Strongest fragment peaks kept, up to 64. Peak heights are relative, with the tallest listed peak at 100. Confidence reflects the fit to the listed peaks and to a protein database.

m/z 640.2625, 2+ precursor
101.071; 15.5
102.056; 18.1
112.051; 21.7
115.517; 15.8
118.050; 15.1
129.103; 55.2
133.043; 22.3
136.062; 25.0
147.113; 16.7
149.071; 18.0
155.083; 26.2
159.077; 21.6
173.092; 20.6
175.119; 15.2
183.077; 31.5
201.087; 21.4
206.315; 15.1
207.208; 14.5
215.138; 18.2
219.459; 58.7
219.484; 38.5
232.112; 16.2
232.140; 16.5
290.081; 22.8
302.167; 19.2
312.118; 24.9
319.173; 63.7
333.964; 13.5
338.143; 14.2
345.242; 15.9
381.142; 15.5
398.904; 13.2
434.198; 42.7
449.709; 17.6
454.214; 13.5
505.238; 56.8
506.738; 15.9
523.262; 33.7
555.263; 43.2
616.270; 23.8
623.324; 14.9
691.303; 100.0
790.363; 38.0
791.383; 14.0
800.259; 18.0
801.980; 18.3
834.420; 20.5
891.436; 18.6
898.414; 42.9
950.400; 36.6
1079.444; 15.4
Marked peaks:
ion	m/z
y(1)	175.119
y(2)	232.140
y(3)	319.173
y(4)	434.198
y(5)	505.238
y(6)	691.303
y(7)	790.363
y(8)	950.400
y(9)	1079.444
b(2)	201.087
b(2)-H2O	183.077
b(3)-H2O	312.118
a(1)	102.056
a(2)	173.092
immonium C(cam)	133.043
Proposed peptides:
1. EAEC(cam)VE(cam)ADSGR [0.90]
Mods: carbamidomethylation on C4 and carbamidomethylation on E6; Precursor mass error: -3.3 ppm; Intensity explained: 40%; Bonds covered: 9 of 10; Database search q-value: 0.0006; Observed mass: 1278.510 Da

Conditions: Sample organism: Homo sapiens. Recorded for this sample: material: CD4+ T helper cells (TH0 culture); treatment: UV crosslinking; extract: oligo-dT RNA interactome capture eluate, RNase treated. Digest: trypsin. Fragmentation by HCD; spectra measured on Q Exactive HF.